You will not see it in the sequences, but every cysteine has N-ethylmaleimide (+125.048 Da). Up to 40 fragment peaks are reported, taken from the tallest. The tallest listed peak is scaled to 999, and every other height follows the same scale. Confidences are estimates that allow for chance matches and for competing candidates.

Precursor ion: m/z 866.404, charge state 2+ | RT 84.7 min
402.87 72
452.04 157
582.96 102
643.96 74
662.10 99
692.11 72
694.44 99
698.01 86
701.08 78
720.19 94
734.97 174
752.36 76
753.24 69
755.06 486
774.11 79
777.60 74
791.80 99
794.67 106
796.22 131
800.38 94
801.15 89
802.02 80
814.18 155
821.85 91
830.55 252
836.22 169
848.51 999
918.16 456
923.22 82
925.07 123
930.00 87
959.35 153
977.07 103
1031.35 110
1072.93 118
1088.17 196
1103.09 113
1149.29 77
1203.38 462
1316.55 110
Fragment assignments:
452.04,y3
582.96,y4
698.01,y5
755.06,y6
918.16,y7
1031.35,y8
1088.17,y9
1203.38,y10
1316.55,y11
643.96,b7
701.08,b8
814.18,b9
977.07,b10
1149.29,b12
800.38,y14-H2O^2+
796.22,b9-H2O
959.35,b10-H2O
Candidates, best first:
* GGSTLIDGLYGDMNYR (confidence 99%)
Modifications: none
Elemental formula: C74H114N20O26S
Share of listed intensity explained: 48%
Bond coverage: 9 of 15
Residues the ladder does not order: G1-L5, N14-R16

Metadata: Proteolysis: trypsin. How were the spectra acquired? On Orbitrap Fusion Lumos, using CID. Fragment masses are of low resolution, good to about 0.5 m/z.